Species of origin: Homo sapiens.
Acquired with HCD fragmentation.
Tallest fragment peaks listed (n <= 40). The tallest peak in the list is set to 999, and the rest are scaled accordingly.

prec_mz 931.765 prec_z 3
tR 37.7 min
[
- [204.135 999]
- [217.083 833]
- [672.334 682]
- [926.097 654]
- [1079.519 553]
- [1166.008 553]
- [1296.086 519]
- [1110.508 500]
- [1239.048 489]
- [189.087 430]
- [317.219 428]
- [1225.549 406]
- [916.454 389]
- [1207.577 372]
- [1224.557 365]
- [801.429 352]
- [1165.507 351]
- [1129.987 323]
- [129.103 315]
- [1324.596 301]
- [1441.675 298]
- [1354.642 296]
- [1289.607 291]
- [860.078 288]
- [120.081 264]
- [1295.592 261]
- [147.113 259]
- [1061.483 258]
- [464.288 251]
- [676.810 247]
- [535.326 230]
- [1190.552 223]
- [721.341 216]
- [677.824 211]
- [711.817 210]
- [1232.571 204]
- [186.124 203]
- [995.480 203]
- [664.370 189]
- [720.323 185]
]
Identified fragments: y1 (147.113), y2 (204.135), y3 (317.219), y4 (464.288), y5 (535.326), y6 (664.370), y7 (801.429), y8 (916.454), y9 (1079.519), y10 (1207.577), y11 (1354.642), y11^2 (677.824), y12 (1441.675), y12^2 (721.341), y18^2 (1061.483), y21^2 (1232.571), b2 (217.083), b6 (672.334), b9 (995.480), b10 (1110.508), b11 (1224.557), b12^2 (676.810), b13^2 (720.323), b19^2 (1129.987), b20^2 (1165.507), b21^2 (1239.048), b22^2 (1295.592), y1-18 (129.103), y2-18 (186.124), y10-17 (1190.552), b13-17^2 (711.817), a2 (189.087), p-17^3 (926.097), immonium F (120.081), b20^2 M+1 (1166.008), b11 M+1 (1225.549), b22^2 M+1 (1296.086)
Call: SELGERPPEDNQSFQYDHEAFLGK
Certainty: high, 99%
Chemical formula: C122H177N33O43; Monoisotopic mass: 2792.2678 Da; Matched intensity: 94%; Bonds covered: 18 of 23; Species: Homo sapiens